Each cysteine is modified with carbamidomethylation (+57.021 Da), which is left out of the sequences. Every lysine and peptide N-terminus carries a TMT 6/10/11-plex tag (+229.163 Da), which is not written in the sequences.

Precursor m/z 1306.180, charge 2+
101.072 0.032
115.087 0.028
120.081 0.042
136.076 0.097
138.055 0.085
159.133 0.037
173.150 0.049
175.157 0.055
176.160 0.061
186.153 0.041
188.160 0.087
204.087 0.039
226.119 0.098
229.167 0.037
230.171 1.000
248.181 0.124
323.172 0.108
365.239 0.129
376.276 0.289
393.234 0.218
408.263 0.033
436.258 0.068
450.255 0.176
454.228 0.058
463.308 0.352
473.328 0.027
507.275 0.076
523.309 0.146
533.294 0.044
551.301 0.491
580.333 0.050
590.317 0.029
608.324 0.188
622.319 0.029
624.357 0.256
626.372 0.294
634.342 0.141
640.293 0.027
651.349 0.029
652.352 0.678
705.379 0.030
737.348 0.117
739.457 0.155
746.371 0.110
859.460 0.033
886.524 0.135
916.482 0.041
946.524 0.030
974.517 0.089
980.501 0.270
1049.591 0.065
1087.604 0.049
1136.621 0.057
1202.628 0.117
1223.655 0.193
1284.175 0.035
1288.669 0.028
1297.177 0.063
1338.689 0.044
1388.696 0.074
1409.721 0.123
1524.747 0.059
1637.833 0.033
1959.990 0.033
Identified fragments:
Q immonium 101.07
F immonium 120.08
Y immonium 136.08
int(PQ) 226.12
intact tag 230.17
int(PPQ) 323.17
a1 365.24
y1 376.28
b1 393.23
int(PPQL) 436.26
b2 450.26
int(PQLD) 454.23
y2 463.31
a3 523.31
b3-18 533.29
b3 551.30
int(PPQLDA) 622.32
a4 624.36
y3 626.37
b4-18 634.34
int(PQLDAD) 640.29
b4 652.35
y4 739.46
y5 886.52
a7 946.52
b7 974.52
y15^2 980.50
y6 1049.59
b8 1087.60
y7 1136.62
b9 1202.63
y8 1223.66
precursor-18^2 1297.18
y9 1338.69
b11 1388.70
y10 1409.72
y11 1524.75
y12 1637.83
y15 1959.99
Sequences that fit:
#1 YGTTPPQLDADSSYFLYSK | 90%
Mods: only the fixed ones | Chemical formula: C115[13C]8H181N23[15N]2O37 | Calculated mass: 2610.3259 Da | Matched intensity: 81% | Species: Bos taurus | Order not fixed by the main ion series: P5-Q7

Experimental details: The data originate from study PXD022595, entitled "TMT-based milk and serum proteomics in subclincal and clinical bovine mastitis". The biological source of the sample is Bos taurus. The sample: material: serum. Proteins were proteolysed with trypsin. Run on Q Exactive.